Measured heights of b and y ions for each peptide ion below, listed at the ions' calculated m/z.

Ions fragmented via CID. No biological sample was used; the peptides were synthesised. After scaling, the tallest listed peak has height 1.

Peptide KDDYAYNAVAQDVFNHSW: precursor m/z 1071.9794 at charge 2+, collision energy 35
359.156 : 0.062 <b3>
429.188 : 0.079 <y3>
522.219 : 0.037 <b4>
543.231 : 0.060 <y4>
556.256 : 0.003 <b10++>
593.257 : 0.095 <b5>
620.286 : 0.005 <b11++>
637.302 : 0.011 <y11++>
677.799 : 0.003 <b12++>
690.299 : 0.186 <y5>
694.323 : 0.010 <y12++>
727.333 : 0.005 <b13++>
756.320 : 0.206 <b6>
789.368 : 0.276 <y6>
800.868 : 0.010 <b14++>
811.373 : 0.026 <y14++>
857.889 : 0.002 <b15++>
870.363 : 0.115 <b7>
892.905 : 0.008 <y15++>
904.395 : 0.365 <y7>
926.418 : 0.413 <b16++>
941.400 : 0.224 <b8>
950.418 : 0.009 <y16++>
969.935 : 0.538 <b17++>
1007.932 : 0.028 <y17++>
1032.453 : 0.204 <y8>
1040.468 : 0.761 <b9>
1103.490 : 1.000 <y9>
1111.505 : 0.222 <b10>
1202.559 : 0.366 <y10>
1239.564 : 0.229 <b11>
1273.596 : 0.245 <y11>
1354.591 : 0.323 <b12>
1387.639 : 0.305 <y12>
1453.659 : 0.224 <b13>
1550.702 : 0.226 <y13>
1600.728 : 0.137 <b14>
1621.739 : 0.121 <y14>
1714.771 : 0.138 <b15>
1784.803 : 0.110 <y15>
1851.830 : 0.015 <b16>
1899.830 : 0.033 <y16>
1938.862 : 0.001 <b17>

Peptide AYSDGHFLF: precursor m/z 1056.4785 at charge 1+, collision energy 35
322.140 : 0.001 <b3>
426.239 : 0.008 <y3>
437.167 : 0.002 <b4>
494.188 : 0.001 <b5>
563.298 : 0.028 <y4>
620.319 : 0.046 <y5>
631.247 : 0.238 <b6>
735.346 : 0.046 <y6>
778.315 : 0.701 <b7>
822.378 : 0.087 <y7>
891.400 : 1.000 <b8>
985.441 : 0.010 <y8>

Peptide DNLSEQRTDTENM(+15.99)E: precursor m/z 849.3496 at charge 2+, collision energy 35
230.077 : 0.002 <b2>
295.096 : 0.115 <y2>
343.161 : 0.057 <b3>
409.139 : 0.386 <y3>
430.193 : 0.063 <b4>
506.206 : 0.006 <y8++>
538.181 : 0.083 <y4>
559.236 : 0.052 <b5>
570.235 : 0.002 <y9++>
580.763 : 0.004 <b10++>
639.229 : 0.295 <y5>
645.284 : 0.011 <b11++>
678.273 : 0.082 <y11++>
687.294 : 0.066 <b6>
702.305 : 0.087 <b12++>
734.815 : 0.251 <y12++>
754.256 : 0.140 <y6>
775.823 : 1.000 <b13++>
791.836 : 0.060 <y13++>
843.396 : 0.073 <b7>
855.304 : 0.010 <y7>
944.443 : 0.302 <b8>
1011.405 : 0.250 <y8>
1059.470 : 0.484 <b9>
1139.463 : 0.257 <y9>
1160.518 : 0.427 <b10>
1268.506 : 0.127 <y10>
1289.560 : 0.902 <b11>
1355.538 : 0.209 <y11>
1403.603 : 0.227 <b12>
1468.622 : 0.014 <y12>
1550.639 : 0.001 <b13>

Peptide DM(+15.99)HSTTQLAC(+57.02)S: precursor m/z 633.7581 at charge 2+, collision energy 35
263.070 : 0.003 <b2>
266.081 : 0.258 <y2>
337.118 : 0.103 <y3>
345.132 : 0.019 <b6++>
400.129 : 0.006 <b3>
409.161 : 0.003 <b7++>
450.202 : 0.101 <y4>
465.703 : 0.014 <b8++>
487.161 : 0.025 <b4>
501.221 : 0.204 <b9++>
502.727 : 0.005 <y9++>
576.245 : 0.010 <y10++>
578.260 : 0.062 <y5>
581.237 : 1.000 <b10++>
588.208 : 0.031 <b5>
679.308 : 0.039 <y6>
689.256 : 0.052 <b6>
780.356 : 0.008 <y7>
817.315 : 0.185 <b7>
867.388 : 0.006 <y8>
930.399 : 0.387 <b8>
1001.436 : 0.745 <b9>
1004.447 : 0.017 <y9>
1161.466 : 0.002 <b10>

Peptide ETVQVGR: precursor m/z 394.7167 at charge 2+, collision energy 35
175.119 : 0.091 <y1>
230.137 : 0.035 <y4++>
231.098 : 0.033 <b2>
232.140 : 1.000 <y2>
279.672 : 0.094 <y5++>
330.166 : 0.024 <b3>
330.195 : 0.024 <y6++>
331.209 : 0.542 <y3>
458.225 : 0.011 <b4>
459.267 : 0.247 <y4>
557.293 : 0.012 <b5>
558.336 : 0.077 <y5>
614.314 : 0.002 <b6>
659.383 : 0.001 <y6>

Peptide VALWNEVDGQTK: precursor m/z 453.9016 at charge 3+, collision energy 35
147.113 : 0.037 <y1>
171.113 : 0.015 <b2>
217.124 : 0.009 <y4++>
248.160 : 0.198 <y2>
284.197 : 0.008 <b3>
324.172 : 0.181 <y6++>
376.219 : 0.017 <y3>
445.714 : 0.151 <y8++>
470.276 : 0.011 <b4>
548.267 : 0.048 <y5>
584.319 : 0.073 <b5>
595.296 : 0.012 <y10++>
647.336 : 1.000 <y6>
713.362 : 0.378 <b6>
776.378 : 0.001 <y7>
812.430 : 0.005 <b7>
890.421 : 0.001 <y8>
1076.501 : 0.001 <y9>

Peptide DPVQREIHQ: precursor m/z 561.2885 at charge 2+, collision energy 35
213.087 : 0.002 <b2>
284.135 : 0.055 <y2>
298.661 : 0.001 <b5++>
312.155 : 0.008 <b3>
363.182 : 0.002 <b6++>
397.219 : 0.052 <y3>
405.714 : 0.009 <y6++>
419.725 : 0.004 <b7++>
440.214 : 0.034 <b4>
455.249 : 0.036 <y7++>
488.254 : 0.233 <b8++>
503.775 : 1.000 <y8++>
526.262 : 0.013 <y4>
596.315 : 0.006 <b5>
682.363 : 0.019 <y5>
725.358 : 0.069 <b6>
810.422 : 0.048 <y6>
838.442 : 0.124 <b7>
909.490 : 0.009 <y7>
975.501 : 0.071 <b8>

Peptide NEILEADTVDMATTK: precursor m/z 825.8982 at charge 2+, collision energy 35
244.093 : 0.094 <b2>
248.160 : 0.023 <y2>
349.208 : 0.179 <y3>
357.177 : 0.657 <b3>
383.194 : 0.008 <y7++>
420.245 : 0.157 <y4>
433.718 : 0.006 <y8++>
470.261 : 0.214 <b4>
491.232 : 0.022 <y9++>
551.286 : 0.178 <y5>
591.271 : 0.052 <y11++>
599.304 : 0.267 <b5>
647.813 : 0.043 <y12++>
666.313 : 0.673 <y6>
670.341 : 0.261 <b6>
704.355 : 0.192 <y13++>
765.381 : 0.296 <y7>
768.877 : 0.079 <y14++>
785.368 : 0.189 <b7>
866.429 : 0.301 <y8>
886.415 : 0.145 <b8>
981.456 : 0.774 <y9>
985.484 : 0.209 <b9>
1052.493 : 0.842 <y10>
1100.511 : 0.115 <b10>
1181.535 : 1.000 <y11>
1231.551 : 0.116 <b11>
1294.620 : 0.966 <y12>
1302.588 : 0.244 <b12>
1403.636 : 0.086 <b13>
1407.704 : 0.247 <y13>
1504.684 : 0.053 <b14>
1536.746 : 0.004 <y14>

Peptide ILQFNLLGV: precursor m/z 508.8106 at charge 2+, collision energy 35
175.108 : 0.368 <y2>
227.175 : 0.162 <b2>
288.192 : 0.272 <y3>
355.234 : 0.512 <b3>
401.276 : 0.826 <y4>
502.302 : 0.135 <b4>
515.319 : 0.069 <y5>
616.345 : 0.500 <b5>
662.387 : 0.371 <y6>
729.429 : 0.373 <b6>
790.446 : 0.044 <y7>
842.513 : 1.000 <b7>
899.535 : 0.461 <b8>
903.530 : 0.040 <y8>

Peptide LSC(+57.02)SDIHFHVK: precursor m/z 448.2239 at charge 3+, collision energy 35
147.113 : 0.018 <y1>
201.123 : 0.197 <b2>
246.181 : 0.020 <y2>
334.187 : 0.076 <y5++>
361.154 : 0.020 <b3>
383.240 : 0.027 <y3>
390.729 : 1.000 <y6++>
407.182 : 0.023 <b7++>
448.186 : 0.002 <b4>
448.243 : 0.002 <y7++>
480.716 : 0.006 <b8++>
491.759 : 0.220 <y8++>
530.309 : 0.080 <y4>
549.245 : 0.053 <b9++>
563.213 : 0.500 <b5>
598.779 : 0.091 <b10++>
667.367 : 0.032 <y5>
676.297 : 0.006 <b6>
780.452 : 0.017 <y6>
813.356 : 0.002 <b7>
895.478 : 0.004 <y7>
982.510 : 0.009 <y8>
1097.483 : 0.001 <b9>

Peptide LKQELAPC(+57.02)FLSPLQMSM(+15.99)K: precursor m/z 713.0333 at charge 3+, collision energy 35
242.186 : 0.041 <b2>
250.147 : 0.008 <b4++>
294.148 : 0.031 <y2>
320.643 : 0.015 <y5++>
342.208 : 0.027 <b6++>
370.245 : 0.044 <b3>
377.185 : 0.010 <y6++>
381.180 : 0.115 <y3>
425.712 : 0.290 <y7++>
469.228 : 0.266 <y8++>
499.287 : 0.099 <b4>
512.221 : 0.176 <y4>
544.284 : 0.139 <b9++>
599.304 : 0.285 <y10++>
600.826 : 0.339 <b10++>
612.372 : 0.290 <b5>
640.279 : 0.170 <y5>
644.342 : 0.466 <b11++>
679.319 : 0.484 <y11++>
683.409 : 0.897 <b6>
692.868 : 0.331 <b12++>
727.846 : 0.724 <y12++>
749.410 : 0.108 <b13++>
753.363 : 0.206 <y6>
763.364 : 0.391 <y13++>
780.461 : 0.079 <b7>
813.440 : 0.204 <b14++>
819.906 : 0.107 <y14++>
850.416 : 1.000 <y7>
878.960 : 0.200 <b15++>
884.428 : 0.090 <y15++>
922.476 : 0.095 <b16++>
937.448 : 0.682 <y8>
940.492 : 0.122 <b8>
995.994 : 0.144 <b17++>
1012.504 : 0.100 <y17++>
1050.532 : 0.149 <y9>
1087.560 : 0.066 <b9>
1197.601 : 0.046 <y10>
1200.645 : 0.146 <b10>
1287.677 : 0.080 <b11>
1357.631 : 0.008 <y11>
1497.813 : 0.005 <b13>

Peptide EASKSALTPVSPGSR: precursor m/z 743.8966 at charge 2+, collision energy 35
201.087 : 0.001 <b2>
262.151 : 0.005 <y2>
288.119 : 0.019 <b3>
319.172 : 0.003 <y3>
344.187 : 0.007 <b7++>
350.193 : 0.005 <y7++>
416.214 : 0.162 <b4>
416.225 : 0.162 <y4>
443.237 : 0.011 <b9++>
457.259 : 0.030 <y9++>
503.246 : 0.166 <b5>
503.257 : 0.166 <y5>
536.288 : 0.006 <b11++>
536.293 : 0.006 <y11++>
574.283 : 0.047 <b6>
600.341 : 0.076 <y12++>
602.326 : 0.030 <y6>
613.325 : 0.023 <b13++>
656.841 : 0.013 <b14++>
679.375 : 0.157 <y14++>
687.367 : 0.133 <b7>
699.378 : 1.000 <y7>
788.415 : 0.196 <b8>
800.426 : 0.518 <y8>
885.468 : 0.004 <b9>
913.510 : 0.243 <y9>
984.536 : 0.240 <b10>
984.547 : 0.240 <y10>
1071.568 : 0.393 <b11>
1071.579 : 0.393 <y11>
1168.621 : 0.004 <b12>
1199.674 : 0.014 <y12>
1225.642 : 0.005 <b13>
1312.674 : 0.020 <b14>
1357.743 : 0.054 <y14>